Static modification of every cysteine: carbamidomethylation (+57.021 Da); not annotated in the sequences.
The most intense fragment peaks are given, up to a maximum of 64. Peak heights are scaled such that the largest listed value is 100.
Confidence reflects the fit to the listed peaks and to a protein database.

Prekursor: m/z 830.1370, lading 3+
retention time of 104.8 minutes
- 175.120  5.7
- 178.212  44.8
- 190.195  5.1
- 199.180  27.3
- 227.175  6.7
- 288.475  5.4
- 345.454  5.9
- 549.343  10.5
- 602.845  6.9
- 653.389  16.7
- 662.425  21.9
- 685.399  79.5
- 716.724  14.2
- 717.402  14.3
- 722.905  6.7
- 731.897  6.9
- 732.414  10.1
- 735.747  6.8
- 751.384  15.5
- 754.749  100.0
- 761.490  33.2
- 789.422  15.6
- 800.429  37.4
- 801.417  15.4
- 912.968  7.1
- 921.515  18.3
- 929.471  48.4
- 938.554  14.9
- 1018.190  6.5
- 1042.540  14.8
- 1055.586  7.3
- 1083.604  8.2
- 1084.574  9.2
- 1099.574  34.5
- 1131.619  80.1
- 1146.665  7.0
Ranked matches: {"LLPPLLQIVCK(+114.04)GLEDPSQVVR": "90%"}
PTMs: a diglycine remnant of ubiquitin on K11
Precursor mass error: +0.3 ppm
Share of listed intensity explained: 62%
Organism: Homo sapiens
Stretches of unproven order: P3-V9, C10-K11, G12-L13, P16-V20
What each peak is:
ion	m/z
y1	175.12
a2	199.18
b2	227.18
internal-PPLLQ	549.34
internal-PPLLQI	662.43
y6	685.40
y12^2	751.38
y19^3	754.75
y7	800.43
y15-NH3^2	912.97
y8	929.47
y10	1099.57
y19^2	1131.62

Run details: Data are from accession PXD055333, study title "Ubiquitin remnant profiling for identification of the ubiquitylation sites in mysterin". Sample species: Homo sapiens. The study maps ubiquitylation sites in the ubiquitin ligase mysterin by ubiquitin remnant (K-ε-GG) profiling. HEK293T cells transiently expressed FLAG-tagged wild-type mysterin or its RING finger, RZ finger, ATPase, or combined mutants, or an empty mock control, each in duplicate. Experimental condition: strain: HEK293T; material: cells; genotype: mysterin wild type overexpression; extract: K-ε-GG ubiquitin remnant peptide enrichment. Protease for the digest: trypsin. Instrument = Orbitrap Fusion Lumos; fragmentation = HCD.